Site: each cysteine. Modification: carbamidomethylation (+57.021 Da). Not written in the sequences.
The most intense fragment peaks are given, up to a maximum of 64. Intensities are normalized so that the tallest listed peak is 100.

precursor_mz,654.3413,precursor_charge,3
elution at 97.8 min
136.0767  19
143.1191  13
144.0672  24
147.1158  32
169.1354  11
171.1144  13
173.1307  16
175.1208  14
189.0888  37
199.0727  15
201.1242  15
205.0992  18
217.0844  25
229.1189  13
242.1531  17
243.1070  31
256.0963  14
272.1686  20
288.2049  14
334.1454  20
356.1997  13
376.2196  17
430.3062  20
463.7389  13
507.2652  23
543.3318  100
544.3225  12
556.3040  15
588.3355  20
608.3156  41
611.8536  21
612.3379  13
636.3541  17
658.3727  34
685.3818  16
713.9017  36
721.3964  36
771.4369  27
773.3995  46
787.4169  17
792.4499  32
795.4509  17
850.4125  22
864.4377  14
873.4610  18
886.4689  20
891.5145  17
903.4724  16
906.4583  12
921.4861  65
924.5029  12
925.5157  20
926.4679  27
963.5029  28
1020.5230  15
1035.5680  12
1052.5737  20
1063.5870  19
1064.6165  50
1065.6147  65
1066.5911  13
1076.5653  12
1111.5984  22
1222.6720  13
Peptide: DTGNFGFGIQEHIDLGIK, probability 0.90
Elemental formula: C88H133N23O28; Calculated monoisotopic mass: 1959.9690 Da; Matched intensity: 21%; From protein: Large ribosomal subunit protein uL5 (RPL11, P62913); Position in protein: 101-118; Taxon: Homo sapiens; Precursor neutral mass: 1960.002 Da; Cleavage: one end was not made by the enzyme; Stretches of unproven order: D1-T2, G3-N4, G8-I9, E11-D14, L15-I17
Explained peaks:
a2	189.0888
y13(2+)	713.9017
y1	147.1158
b2	217.0844
y11(2+)	611.8536
y9	1052.5737
y4	430.3062
y14(2+)	787.4169
y12(2+)	685.3818
b2-18	199.0727
y16-17(2+)	864.4377
b3-18	256.0963
y11	1222.6720
y8	924.5029
y9-17	1035.5680

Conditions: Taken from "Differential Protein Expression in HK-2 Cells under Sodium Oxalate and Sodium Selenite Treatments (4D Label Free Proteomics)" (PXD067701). Sample from Homo sapiens. The sample: strain: HK-2; material: cells; treatment: sodium oxalate. Protease: trypsin. Precursors were fragmented using HCD; instrument: Q Exactive.